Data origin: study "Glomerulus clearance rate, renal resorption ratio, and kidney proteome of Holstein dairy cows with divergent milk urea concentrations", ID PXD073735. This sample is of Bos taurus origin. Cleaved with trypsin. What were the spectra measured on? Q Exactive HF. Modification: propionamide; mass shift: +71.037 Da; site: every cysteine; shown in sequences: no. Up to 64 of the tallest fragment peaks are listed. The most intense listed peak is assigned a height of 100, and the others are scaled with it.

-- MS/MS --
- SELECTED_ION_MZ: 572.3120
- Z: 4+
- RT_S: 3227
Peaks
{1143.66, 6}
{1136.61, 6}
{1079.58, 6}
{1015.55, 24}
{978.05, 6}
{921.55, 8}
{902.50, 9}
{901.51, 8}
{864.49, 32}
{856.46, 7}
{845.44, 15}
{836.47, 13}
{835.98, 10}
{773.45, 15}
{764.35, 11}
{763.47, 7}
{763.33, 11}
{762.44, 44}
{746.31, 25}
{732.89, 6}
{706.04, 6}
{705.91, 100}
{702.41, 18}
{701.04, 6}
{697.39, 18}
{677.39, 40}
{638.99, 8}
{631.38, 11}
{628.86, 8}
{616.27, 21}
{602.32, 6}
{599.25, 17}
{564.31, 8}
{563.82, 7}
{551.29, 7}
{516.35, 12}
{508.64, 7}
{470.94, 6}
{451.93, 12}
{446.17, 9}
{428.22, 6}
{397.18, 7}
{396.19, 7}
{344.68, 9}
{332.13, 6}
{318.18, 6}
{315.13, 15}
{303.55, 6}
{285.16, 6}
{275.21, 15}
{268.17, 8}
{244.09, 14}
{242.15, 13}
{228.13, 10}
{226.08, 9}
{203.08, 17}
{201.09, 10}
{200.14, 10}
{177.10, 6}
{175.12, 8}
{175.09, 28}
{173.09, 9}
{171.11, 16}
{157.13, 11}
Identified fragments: 171.11: int LG; 173.09: int AE-CO; 175.09: a2; 200.14: int NL-CO; 201.09: int AE; 203.08: b2; 226.08: int EN-H2O; 228.13: int NL; 242.15: int QI; 244.09: int EN; 268.17: int LGP; 275.21: y2; 285.16: int NLG; 315.13: int AEN; 318.18: int LGF; 332.13: b3; 446.17: b4; 451.93: y12+++; 470.94: y13+++; 508.64: y14+++; 516.35: y4; 563.82: y10-NH3++; 599.25: b6-NH3; 616.27: b6; 628.86: y11++; 631.38: y5; 677.39: y12++; 697.39: y13-NH3++; 702.41: y6; 705.91: y13++; 746.31: b7-NH3; 762.44: y14++; 763.33: b7; 773.45: y7; 835.98: y15++; 836.47: y15++ isotope; 864.49: y16++; 901.51: y8; 978.05: y18++; 1015.55: y9; 1143.66: y10
ID: MAENLGFLGPLKNQAADQIKK
Assignment confidence: 99%
Next best: none found
Molecular formula: C101H168N28O30S; Monoisotopic mass: 2285.2202 Da; Mass error: -0.6 ppm; Share of listed intensity explained: 79%; Bonds covered: 17 of 20; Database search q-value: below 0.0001; Residues the ladder does not order: M1-A2, Q18-I19